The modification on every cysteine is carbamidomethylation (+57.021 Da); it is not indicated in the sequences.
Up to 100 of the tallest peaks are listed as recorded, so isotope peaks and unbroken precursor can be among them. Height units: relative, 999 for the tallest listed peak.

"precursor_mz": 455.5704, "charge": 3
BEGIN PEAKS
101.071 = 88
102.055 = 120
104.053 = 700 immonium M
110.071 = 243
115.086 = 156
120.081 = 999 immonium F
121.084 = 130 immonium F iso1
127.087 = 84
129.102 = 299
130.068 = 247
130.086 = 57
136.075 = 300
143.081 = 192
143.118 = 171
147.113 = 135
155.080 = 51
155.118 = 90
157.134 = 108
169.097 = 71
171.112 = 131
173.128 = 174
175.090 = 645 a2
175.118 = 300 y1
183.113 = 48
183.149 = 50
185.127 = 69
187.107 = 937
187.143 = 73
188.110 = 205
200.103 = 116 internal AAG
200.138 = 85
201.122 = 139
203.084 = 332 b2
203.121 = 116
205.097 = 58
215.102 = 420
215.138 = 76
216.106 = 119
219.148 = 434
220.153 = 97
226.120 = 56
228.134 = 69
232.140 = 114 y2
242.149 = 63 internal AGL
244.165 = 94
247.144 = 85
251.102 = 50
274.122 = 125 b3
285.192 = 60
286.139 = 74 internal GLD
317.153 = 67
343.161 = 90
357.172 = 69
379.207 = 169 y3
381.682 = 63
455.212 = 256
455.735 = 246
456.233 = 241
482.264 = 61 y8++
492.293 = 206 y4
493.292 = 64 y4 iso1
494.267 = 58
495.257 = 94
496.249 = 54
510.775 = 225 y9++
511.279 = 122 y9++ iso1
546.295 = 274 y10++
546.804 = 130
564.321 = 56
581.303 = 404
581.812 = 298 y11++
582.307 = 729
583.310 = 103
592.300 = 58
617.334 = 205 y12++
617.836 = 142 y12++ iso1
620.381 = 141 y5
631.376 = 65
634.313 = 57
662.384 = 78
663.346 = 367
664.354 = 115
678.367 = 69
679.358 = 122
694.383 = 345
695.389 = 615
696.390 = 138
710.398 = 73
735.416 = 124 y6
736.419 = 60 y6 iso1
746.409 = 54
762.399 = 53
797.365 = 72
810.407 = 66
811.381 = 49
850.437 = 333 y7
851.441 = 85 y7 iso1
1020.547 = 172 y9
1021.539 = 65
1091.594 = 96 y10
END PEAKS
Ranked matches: {"MAAAGLDDKLFGR": "almost certain, 99%"}
Molecular formula: C59H97N17O18S; Calculated monoisotopic mass: 1363.6918 Da; Mass error: -1.8 ppm; Bond coverage: 12 of 12; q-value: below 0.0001; Order not shown by the fragments: none

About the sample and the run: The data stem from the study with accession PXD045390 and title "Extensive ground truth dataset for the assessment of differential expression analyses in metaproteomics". A ground-truth metaproteomics dataset built to benchmark statistical methods for differential protein abundance. Six microbes were grown in biological quadruplicate under one or two conditions (temperature, light, medium, or closely related strains) and their peptides were mixed at defined ratios into three background matrices (mouse feces, sterile corn root, gnotobiotic mouse feces), giving 13 mixes of different complexity in quadruplicate; pure cultures were also measured. Digested with trypsin. Instrument and fragmentation method: Orbitrap Exploris 480, HCD.